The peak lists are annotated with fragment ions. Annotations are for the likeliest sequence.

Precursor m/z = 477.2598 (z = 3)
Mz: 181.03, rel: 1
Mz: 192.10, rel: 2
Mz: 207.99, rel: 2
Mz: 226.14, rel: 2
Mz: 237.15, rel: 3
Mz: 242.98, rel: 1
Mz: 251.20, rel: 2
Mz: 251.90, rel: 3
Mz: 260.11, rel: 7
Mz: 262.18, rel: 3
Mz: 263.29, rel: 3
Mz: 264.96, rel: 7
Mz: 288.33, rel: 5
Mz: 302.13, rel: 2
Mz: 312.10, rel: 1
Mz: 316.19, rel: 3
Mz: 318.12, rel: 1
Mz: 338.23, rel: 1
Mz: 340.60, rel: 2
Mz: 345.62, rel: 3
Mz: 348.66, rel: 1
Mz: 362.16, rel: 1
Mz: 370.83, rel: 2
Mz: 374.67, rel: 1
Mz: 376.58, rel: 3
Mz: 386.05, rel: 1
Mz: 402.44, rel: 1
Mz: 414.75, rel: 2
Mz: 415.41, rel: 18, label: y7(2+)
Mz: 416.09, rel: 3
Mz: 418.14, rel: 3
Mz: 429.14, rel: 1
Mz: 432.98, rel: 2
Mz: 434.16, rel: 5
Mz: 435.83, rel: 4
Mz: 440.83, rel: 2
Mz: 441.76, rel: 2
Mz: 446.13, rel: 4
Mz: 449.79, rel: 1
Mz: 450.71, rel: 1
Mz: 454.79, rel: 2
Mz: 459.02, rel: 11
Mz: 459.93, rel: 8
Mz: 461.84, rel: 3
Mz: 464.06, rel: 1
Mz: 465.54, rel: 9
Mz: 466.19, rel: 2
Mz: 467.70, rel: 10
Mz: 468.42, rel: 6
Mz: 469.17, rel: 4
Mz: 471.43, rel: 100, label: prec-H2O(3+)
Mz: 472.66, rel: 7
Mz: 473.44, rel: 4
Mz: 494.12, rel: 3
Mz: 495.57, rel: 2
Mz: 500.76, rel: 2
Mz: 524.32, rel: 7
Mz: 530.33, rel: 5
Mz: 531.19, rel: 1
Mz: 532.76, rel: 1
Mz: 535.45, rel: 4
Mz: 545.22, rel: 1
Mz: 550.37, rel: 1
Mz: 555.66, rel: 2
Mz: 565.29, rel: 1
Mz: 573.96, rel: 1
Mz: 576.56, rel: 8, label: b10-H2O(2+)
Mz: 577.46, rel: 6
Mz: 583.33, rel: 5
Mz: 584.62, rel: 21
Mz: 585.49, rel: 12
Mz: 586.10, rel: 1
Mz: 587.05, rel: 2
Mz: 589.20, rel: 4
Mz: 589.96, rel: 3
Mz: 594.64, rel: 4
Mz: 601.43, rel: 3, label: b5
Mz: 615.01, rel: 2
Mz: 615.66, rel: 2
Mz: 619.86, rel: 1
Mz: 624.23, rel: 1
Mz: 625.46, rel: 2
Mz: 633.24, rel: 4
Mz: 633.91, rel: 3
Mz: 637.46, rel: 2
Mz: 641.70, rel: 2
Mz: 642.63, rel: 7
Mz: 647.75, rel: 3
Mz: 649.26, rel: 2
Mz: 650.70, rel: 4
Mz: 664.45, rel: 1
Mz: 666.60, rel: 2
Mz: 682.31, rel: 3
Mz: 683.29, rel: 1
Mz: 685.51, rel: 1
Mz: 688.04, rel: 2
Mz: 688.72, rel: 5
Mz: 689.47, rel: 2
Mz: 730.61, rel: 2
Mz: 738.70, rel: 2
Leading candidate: ELKDDVAERLNK
Reliability: high, 99%
Share of listed intensity explained: 29%
Bond coverage: 1 of 11
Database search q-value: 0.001
Residues whose order the peaks leave open: E1-D5, V6-K12

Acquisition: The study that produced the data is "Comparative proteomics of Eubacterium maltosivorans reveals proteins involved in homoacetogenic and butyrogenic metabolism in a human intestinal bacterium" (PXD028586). Species sampled: Eubacterium maltosivorans. Recorded for this sample: material: cells; time: late exponential phase. Digestion: trypsin. The mass spectrometer used was LTQ Orbitrap, with CID as the fragmentation method. MS2 resolution: low (0.5 m/z tolerance).